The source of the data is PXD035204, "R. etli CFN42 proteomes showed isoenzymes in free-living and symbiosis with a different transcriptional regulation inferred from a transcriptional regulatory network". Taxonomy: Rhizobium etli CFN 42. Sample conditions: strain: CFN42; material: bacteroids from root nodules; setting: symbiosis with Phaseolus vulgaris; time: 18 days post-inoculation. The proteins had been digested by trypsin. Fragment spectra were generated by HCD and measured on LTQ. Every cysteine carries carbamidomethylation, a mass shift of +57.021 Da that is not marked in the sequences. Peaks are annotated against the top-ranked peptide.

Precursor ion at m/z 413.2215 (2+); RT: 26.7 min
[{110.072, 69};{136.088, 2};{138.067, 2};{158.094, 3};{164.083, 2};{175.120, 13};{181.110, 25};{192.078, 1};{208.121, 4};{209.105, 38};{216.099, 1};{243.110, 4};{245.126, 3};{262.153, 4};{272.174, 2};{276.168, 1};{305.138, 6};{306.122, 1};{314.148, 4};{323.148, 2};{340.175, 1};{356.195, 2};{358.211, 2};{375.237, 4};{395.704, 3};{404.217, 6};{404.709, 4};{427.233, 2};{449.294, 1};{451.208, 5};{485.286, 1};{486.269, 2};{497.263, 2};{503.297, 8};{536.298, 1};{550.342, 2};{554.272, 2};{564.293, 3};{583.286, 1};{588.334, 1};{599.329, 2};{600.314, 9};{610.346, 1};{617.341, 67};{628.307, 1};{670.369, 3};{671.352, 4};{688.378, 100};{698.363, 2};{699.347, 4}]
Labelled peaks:
immonium H 110.07
y1-NH3 158.09
y1 175.12
a2 181.11
b2 209.11
NQ internal 243.11
y2-NH3 245.13
y2 262.15
b3-H2O 305.14
b3-NH3 306.12
ANQ internal 314.15
b3 323.15
NQL internal 356.20
y3-NH3 358.21
y3 375.24
precursor-H2O 2+ 404.22
precursor-NH3 2+ 404.71
ANQL internal 427.23
b4 451.21
y4-H2O 485.29
y4-NH3 486.27
y4 503.30
a5 536.30
b5 564.29
y5-H2O 599.33
y5-NH3 600.31
y5 617.34
y6-H2O 670.37
y6-NH3 671.35
y6 688.38
Candidate peptides:
1. HANQLSR: secure, 99%
Molecular formula: C33H56N14O11; Theoretical neutral mass: 824.4253 Da; Precursor error: +3.8 ppm; Intensity explained: 91%; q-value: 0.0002; Species: Rhizobium etli; Measured neutral mass: 824.428 Da; Order taken from the database: none